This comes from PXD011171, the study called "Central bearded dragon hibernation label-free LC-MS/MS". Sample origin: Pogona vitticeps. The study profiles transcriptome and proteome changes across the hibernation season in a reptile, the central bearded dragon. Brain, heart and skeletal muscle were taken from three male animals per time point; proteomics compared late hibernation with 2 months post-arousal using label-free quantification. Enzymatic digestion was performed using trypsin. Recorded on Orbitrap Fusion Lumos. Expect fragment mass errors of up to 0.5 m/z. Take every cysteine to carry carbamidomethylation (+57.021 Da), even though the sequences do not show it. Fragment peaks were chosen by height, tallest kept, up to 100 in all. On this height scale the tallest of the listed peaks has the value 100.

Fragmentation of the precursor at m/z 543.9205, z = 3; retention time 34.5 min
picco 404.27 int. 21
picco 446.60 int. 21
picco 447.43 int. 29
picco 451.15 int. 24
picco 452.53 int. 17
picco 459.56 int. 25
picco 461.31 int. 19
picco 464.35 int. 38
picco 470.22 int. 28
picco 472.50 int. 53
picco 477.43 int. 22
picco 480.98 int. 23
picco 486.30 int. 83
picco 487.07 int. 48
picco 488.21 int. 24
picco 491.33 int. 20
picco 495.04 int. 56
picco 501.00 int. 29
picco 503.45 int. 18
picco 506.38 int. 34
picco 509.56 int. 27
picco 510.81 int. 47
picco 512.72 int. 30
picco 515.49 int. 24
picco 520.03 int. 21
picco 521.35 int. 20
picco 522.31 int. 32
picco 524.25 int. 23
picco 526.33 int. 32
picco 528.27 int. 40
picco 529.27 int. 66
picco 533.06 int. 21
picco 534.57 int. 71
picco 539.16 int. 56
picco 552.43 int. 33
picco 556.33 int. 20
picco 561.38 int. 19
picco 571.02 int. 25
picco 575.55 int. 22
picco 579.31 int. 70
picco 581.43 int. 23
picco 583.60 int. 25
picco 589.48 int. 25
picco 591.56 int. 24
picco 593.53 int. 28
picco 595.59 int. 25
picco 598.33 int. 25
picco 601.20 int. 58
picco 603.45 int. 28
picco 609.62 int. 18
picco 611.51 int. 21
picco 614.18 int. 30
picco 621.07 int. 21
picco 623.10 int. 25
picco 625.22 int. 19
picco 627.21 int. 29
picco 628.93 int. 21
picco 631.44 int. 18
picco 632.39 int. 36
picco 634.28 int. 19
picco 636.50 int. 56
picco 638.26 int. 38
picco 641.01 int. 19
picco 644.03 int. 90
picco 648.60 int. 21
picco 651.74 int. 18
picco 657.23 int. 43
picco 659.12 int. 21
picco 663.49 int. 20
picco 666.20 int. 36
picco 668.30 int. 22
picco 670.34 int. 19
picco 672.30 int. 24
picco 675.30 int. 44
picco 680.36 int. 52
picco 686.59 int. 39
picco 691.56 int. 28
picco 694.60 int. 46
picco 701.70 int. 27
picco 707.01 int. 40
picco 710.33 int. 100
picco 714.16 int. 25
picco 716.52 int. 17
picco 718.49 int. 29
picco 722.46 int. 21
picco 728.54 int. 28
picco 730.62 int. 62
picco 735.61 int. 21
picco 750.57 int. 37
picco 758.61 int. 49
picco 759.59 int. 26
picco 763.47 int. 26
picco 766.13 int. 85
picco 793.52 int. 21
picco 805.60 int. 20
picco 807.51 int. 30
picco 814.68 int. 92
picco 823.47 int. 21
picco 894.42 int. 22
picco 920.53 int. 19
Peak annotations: y5 (710.33) | y4 (579.31) | y3 (464.35) | b9(2+) (526.33) | b7 (807.51) | b12(2+) (728.54) | y7 (894.42) | b7(2+) (404.27) | y6 (823.47) | b8 (920.53)
Top candidate: LNNHKEAIMDCER
Confidence: 99%
Also possible: none
Modified residues: only the fixed ones | Theoretical neutral mass: 1628.7399 Da | Mass error: -0.1 ppm | Matched intensity: 12% | Bond coverage: 6 of 12 | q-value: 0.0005 | Source protein: Small glutamine-rich tetratricopeptide repeat-containing protein beta isoform X1 (SGTB, A0A6J0SSJ4) | Organism: Pogona vitticeps | Residues the ladder does not order: L1-E6, C11-E12